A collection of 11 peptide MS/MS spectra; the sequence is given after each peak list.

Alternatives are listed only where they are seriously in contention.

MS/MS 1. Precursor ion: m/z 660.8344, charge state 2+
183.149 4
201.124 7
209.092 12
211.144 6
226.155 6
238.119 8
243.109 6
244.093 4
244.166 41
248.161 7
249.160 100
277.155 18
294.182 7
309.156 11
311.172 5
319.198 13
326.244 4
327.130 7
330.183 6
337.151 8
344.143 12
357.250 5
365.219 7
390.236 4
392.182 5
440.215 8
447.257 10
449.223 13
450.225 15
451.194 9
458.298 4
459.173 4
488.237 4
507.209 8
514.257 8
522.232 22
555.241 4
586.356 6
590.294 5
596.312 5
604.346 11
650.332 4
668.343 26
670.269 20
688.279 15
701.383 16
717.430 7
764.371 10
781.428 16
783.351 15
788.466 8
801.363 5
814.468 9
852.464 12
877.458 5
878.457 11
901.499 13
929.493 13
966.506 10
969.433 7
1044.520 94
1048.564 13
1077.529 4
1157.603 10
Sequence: YIDDIDQTIPK [0.90]
Theoretical neutral mass: 1319.6609 Da
Residues the ladder does not order: P10-K11
Annotation:
ion	m/z
y2	244.166
y3	357.250
y4	458.298
y5	586.356
y6	701.383
y7	814.468
y8	929.493
y9	1044.520
y10	1157.603
b2	277.155
b3	392.182
b4	507.209
y2-H2O	226.155
y9-NH3++	514.257
a2	249.160
internal-IP-CO	183.149
internal-IP	211.144
internal-DQ	244.093
internal-IDD	344.143
internal-DDID	459.173

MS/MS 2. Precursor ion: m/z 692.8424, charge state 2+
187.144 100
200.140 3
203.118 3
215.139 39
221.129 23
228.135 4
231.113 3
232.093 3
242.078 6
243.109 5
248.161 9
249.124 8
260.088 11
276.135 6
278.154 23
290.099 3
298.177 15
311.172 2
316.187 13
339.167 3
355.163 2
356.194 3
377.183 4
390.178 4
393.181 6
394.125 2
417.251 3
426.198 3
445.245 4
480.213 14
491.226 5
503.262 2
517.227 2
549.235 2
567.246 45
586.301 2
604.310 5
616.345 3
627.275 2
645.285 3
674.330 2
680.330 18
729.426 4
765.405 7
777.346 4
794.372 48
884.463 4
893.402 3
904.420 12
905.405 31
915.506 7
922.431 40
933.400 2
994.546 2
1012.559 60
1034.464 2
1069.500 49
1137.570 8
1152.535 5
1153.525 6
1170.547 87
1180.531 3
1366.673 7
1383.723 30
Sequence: TLTFQNISSDMK [0.99]
Theoretical neutral mass: 1383.6704 Da
Residues the ladder does not order: T1-L2, M11-K12
Annotation:
ion	m/z
y2	278.154
y3	393.181
y4	480.213
y5	567.246
y6	680.330
y7	794.372
y8	922.431
y9	1069.500
y10	1170.547
b2	215.139
b3	316.187
y5-H2O	549.235
y7-NH3	777.346
y8-H2O	904.420
y8-NH3	905.405
y10-H2O	1152.535
y10-NH3	1153.525
b3-H2O	298.177
b4-H2O	445.245
a2	187.144
internal-NI-CO	200.140
internal-TF-CO	221.129
internal-NI	228.135
internal-TF-H2O	231.113
internal-QN	243.109
internal-TF	249.124
internal-FQ	276.135
internal-SSD	290.099
internal-QNI	356.194
internal-TFQ	377.183
internal-FQN	390.178
internal-TFQN	491.226
internal-FQNI	503.262

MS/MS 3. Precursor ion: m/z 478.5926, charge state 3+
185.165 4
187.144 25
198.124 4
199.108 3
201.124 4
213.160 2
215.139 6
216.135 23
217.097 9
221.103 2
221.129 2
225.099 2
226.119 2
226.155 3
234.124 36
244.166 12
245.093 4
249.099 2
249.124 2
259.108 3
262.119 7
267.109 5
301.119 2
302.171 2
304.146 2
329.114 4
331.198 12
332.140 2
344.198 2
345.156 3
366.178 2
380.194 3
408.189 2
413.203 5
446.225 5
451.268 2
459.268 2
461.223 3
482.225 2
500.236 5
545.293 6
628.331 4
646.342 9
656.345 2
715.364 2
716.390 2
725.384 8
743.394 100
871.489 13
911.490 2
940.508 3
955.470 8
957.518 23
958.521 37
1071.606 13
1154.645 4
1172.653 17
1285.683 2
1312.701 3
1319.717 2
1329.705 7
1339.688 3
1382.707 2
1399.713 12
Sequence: NFTISKPTVDSPK [0.99]
Theoretical neutral mass: 1432.7562 Da
Residues the ladder does not order: P12-K13
Annotation:
ion	m/z
y2	244.166
y3	331.198
y4	446.225
y5	545.293
y6	646.342
y7	743.394
y8	871.489
y9	958.521
y10	1071.606
y11	1172.653
y12	1319.717
b2	262.119
y2-H2O	226.155
y6-H2O	628.331
y7-H2O	725.384
y9-H2O	940.508
y11-H2O	1154.645
b2-NH3	245.093
b3-H2O	345.156
a2	234.124
internal-TI-CO	187.144
internal-SK-H2O	198.124
internal-PT	199.108
internal-IS	201.124
internal-TI	215.139
internal-SK	216.135
internal-FT-CO	221.129
internal-FT	249.124
internal-TIS	302.171
internal-PTVD	413.203
internal-PTVDS	500.236

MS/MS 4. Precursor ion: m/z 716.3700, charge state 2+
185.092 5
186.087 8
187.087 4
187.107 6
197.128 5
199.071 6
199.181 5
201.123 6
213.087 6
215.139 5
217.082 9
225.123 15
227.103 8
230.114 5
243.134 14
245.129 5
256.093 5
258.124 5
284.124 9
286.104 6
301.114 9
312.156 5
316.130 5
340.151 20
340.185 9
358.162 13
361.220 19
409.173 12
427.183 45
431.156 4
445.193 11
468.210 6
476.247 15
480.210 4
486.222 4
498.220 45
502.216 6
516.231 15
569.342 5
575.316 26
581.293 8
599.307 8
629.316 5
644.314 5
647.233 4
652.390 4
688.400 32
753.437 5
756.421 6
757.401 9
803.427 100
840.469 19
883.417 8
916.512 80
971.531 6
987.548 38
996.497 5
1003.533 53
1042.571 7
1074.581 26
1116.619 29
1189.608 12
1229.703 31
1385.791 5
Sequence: (fo)-LTDSAIDIVDSVR [0.90]
Theoretical neutral mass: 1430.7253 Da
Residues the ladder does not order: L1-T2, S11-R13
Annotation:
ion	m/z
y3	361.220
y4	476.247
y5	575.316
y6	688.400
y7	803.427
y8	916.512
y9	987.548
y10	1074.581
y11	1189.608
b2	243.134
b3	358.162
b4	445.193
b5	516.231
b6	629.316
b2-H2O	225.123
b3-H2O	340.151
b4-H2O	427.183
b5-H2O	498.220
a2	215.139
internal-SV	187.107
internal-TD-H2O	199.071
internal-TD	217.082

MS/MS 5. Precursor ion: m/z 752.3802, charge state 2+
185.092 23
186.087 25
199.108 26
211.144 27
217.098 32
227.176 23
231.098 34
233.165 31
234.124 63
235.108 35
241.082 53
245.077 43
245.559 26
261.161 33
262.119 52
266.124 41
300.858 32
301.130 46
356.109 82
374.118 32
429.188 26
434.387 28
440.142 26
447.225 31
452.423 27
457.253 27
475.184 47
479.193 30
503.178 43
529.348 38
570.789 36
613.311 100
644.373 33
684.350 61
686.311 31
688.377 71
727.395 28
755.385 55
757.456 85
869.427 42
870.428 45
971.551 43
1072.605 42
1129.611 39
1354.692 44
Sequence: MDQGTDVIDILAGR [0.90]
Theoretical neutral mass: 1502.7399 Da
Residues the ladder does not order: M1-Q3, D6-V7, I10-R14
Annotation:
ion	m/z
y5	529.348
y6	644.373
y7	757.456
y9	971.551
y10	1072.605
y11	1129.611
y13-H2O	1354.692

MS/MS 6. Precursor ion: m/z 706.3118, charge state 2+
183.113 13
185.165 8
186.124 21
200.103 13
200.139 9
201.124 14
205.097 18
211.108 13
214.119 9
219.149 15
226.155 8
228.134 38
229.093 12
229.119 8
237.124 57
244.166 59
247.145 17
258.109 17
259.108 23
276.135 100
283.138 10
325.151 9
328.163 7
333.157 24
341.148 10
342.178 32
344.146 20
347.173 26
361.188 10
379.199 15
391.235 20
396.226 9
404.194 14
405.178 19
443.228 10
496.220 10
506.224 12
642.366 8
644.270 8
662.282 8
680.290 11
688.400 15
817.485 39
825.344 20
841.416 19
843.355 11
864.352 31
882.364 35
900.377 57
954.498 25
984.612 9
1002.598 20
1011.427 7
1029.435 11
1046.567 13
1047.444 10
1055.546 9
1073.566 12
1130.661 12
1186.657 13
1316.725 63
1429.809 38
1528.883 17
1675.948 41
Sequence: FQETSSYGFQAF [0.99]
Theoretical neutral mass: 1410.6092 Da
Residues the ladder does not order: F1-Q2, A11-F12
Annotation:
ion	m/z
y2	237.124
b2	276.135
b3	405.178
b4	506.224
b6	680.290
b7	843.355
b8	900.377
b9	1047.444
y3-H2O	347.173
b2-NH3	259.108
b6-H2O	662.282
b7-H2O	825.344
b8-H2O	882.364
b9-H2O	1029.435
internal-GFQ	333.157
internal-GFQA	404.194
internal-YGFQ	496.220

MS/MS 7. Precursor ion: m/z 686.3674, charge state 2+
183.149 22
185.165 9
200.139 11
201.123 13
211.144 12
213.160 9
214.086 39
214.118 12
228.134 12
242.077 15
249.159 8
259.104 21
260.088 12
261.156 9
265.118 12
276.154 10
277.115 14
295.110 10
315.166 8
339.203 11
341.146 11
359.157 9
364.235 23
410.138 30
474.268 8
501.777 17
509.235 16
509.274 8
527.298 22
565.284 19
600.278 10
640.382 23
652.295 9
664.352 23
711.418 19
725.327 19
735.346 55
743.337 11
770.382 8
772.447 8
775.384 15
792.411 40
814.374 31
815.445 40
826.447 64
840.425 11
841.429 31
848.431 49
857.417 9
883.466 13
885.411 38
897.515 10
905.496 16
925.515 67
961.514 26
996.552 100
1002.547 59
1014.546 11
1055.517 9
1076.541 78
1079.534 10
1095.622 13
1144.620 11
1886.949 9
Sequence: LLHYLADVAVNGS [0.99]
Theoretical neutral mass: 1370.7194 Da
Residues the ladder does not order: L1-H3, N11-S13
Annotation:
ion	m/z
y3	277.115
b3	364.235
b4	527.298
b5	640.382
b6	711.418
b7	826.447
b8	925.515
b9	996.552
b10	1095.622
y3-H2O	259.104
y3-NH3	260.088
y4-NH3	359.157
a8	897.515

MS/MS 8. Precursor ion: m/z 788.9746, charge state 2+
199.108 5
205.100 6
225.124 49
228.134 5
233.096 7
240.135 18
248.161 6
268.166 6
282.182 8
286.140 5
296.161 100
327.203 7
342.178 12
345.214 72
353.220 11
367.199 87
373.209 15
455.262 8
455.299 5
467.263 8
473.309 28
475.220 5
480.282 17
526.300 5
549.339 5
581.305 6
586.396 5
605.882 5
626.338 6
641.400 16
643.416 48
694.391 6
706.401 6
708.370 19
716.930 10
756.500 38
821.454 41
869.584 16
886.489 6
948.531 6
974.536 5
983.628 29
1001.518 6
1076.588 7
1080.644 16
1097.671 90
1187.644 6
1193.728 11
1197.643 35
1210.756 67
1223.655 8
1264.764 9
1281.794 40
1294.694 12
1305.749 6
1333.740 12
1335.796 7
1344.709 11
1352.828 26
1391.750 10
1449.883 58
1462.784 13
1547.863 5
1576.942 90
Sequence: (fo)-VPAALNNLIGLKPTK [0.90]
Theoretical neutral mass: 1575.9348 Da
Residues the ladder does not order: T14-K15
Annotation:
ion	m/z
y2	248.161
y3	345.214
y4	473.309
y5	586.396
y6	643.416
y7	756.500
y8	869.584
y9	983.628
y10	1097.671
y10++	549.339
y11	1210.756
y11++	605.882
y12	1281.794
y12++	641.400
y13	1352.828
y14	1449.883
b2	225.124
b3	296.161
b4	367.199
b5	480.282
b7	708.370
b8	821.454
y3-H2O	327.203
y4-H2O	455.299
y10-NH3	1080.644
y11-NH3	1193.728
y12-NH3	1264.764
y13-NH3	1335.796
y14-NH3++	716.930
b10-NH3	974.536
a3	268.166
precursor	1576.942
internal-PT	199.108
internal-LN	228.134
internal-PAA	240.135
internal-LNN	342.178
internal-PAAL	353.220
internal-LNNL	455.262
internal-PAALN	467.263
internal-PAALNN	581.305

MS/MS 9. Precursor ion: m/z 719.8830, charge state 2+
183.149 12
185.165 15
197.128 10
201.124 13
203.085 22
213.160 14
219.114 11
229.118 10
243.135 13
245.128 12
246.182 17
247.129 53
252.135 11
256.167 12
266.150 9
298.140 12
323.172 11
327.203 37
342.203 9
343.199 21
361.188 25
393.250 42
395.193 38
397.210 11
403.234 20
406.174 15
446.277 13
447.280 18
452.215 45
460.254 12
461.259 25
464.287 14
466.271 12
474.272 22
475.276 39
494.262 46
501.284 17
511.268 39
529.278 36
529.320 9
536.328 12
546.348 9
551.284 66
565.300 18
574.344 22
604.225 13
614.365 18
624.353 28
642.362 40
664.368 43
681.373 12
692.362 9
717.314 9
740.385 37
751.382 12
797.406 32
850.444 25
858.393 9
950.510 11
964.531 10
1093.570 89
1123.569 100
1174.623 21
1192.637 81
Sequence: AGITWIGPPAEVID [0.99]
Theoretical neutral mass: 1437.7504 Da
Residues the ladder does not order: A1-T4, P8-A10, I13-D14
Annotation:
ion	m/z
y2	247.129
y7	740.385
y8	797.406
b4	343.199
b5	529.278
b6	642.362
b10	964.531
b11	1093.570
b12	1192.637
y2-H2O	229.118
b5-H2O	511.268
b6-H2O	624.353
b7-H2O	681.373
b12-H2O	1174.623
a5	501.284
a6	614.365
internal-GPP	252.135
internal-PPA	266.150
internal-PAE	298.140
internal-GPPA	323.172
internal-EVI	342.203
internal-PPAE	395.193
internal-PAEV	397.210
internal-PPAEV	494.262

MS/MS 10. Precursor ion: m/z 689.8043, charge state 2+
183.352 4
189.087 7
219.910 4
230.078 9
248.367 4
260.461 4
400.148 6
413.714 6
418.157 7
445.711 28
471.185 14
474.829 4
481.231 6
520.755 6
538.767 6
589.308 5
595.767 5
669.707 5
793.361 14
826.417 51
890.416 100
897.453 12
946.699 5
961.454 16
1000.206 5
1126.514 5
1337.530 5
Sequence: TSGGDAPGM(ox)NSNVR [0.90]
Theoretical neutral mass: 1377.5943 Da
Residues the ladder does not order: T1-S2, G3-D5, G8-M9, N10-R14
Annotation:
ion	m/z
y5	589.308
y7	793.361
y8	890.416
y8++	445.711
y9	961.454
y9++	481.231
y12++	595.767
b2	189.087
b5	418.157
y8-CH4SO	826.417
y8-CH4SO++	413.714
y9-CH4SO	897.453
b5-H2O	400.148
b6-H2O	471.185
internal-GGD	230.078

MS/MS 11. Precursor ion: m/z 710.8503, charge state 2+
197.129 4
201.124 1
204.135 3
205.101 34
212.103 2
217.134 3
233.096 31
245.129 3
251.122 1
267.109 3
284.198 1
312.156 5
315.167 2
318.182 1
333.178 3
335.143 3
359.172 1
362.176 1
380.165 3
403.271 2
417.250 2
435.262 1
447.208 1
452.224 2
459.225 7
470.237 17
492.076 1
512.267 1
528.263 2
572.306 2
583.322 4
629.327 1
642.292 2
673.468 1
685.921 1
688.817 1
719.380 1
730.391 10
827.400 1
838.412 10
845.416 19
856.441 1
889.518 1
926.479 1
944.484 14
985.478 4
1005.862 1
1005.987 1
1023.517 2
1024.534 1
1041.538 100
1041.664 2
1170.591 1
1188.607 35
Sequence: TMFPVDFIHEGK [0.99]
Theoretical neutral mass: 1419.6857 Da
Residues the ladder does not order: T1-M2, G11-K12
Annotation:
ion	m/z
y2	204.135
y3	333.178
y4	470.237
y5	583.322
y6	730.391
y7	845.416
y8	944.484
y9	1041.538
y10	1188.607
b2	233.096
b3	380.165
y3-H2O	315.167
y4-H2O	452.224
y7-H2O	827.400
y8-H2O	926.479
y9-H2O++	512.267
y10-H2O	1170.591
a2	205.101
internal-PV	197.129
internal-FP-CO	217.134
internal-FP	245.129
internal-HE	267.109
internal-PVD	312.156
internal-FPVD	459.225
internal-PVDFI	572.306

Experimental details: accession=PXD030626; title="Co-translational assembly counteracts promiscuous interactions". Organism of origin: Saccharomyces cerevisiae. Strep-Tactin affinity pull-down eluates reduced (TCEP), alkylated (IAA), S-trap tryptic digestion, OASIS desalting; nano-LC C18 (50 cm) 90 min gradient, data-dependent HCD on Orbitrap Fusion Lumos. Protease: trypsin. The experiment used Orbitrap Fusion Lumos as its mass spectrometer. The software merged each recognised isotope cluster into one peak at charge 1.